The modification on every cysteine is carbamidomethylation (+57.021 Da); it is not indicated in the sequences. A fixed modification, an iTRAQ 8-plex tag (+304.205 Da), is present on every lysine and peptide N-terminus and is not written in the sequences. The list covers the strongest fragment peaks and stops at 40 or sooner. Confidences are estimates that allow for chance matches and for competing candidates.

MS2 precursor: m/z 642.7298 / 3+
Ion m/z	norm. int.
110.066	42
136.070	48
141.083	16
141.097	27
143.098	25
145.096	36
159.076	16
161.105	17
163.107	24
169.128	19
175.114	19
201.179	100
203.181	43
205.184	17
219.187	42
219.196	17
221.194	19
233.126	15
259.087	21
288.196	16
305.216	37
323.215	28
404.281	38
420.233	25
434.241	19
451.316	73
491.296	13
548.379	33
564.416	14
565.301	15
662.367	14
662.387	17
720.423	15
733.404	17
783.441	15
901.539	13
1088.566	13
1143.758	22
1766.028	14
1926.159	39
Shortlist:
  VYTDINVLRPK: highly likely
Modifications: only the fixed ones | Error: +6.0 ppm | Explained intensity: 19% | Bond coverage: 4 of 10 | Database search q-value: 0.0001 | Source protein: Casein kinase II subunit alpha (Ahy_B05g079656, A0A444ZAH0) | Protein's organism: Arachis hypogaea | Order not fixed by the main ion series: Y2-D4, I5-R9
Annotation:
y1: 451.316
precursor: 1926.159
b1: 404.281
y2: 548.379
y7: 1143.758

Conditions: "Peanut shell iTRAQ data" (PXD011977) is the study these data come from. Sample species: Arachis hypogaea. enzyme=trypsin. Measurements were performed with TripleTOF 5600 as the instrument.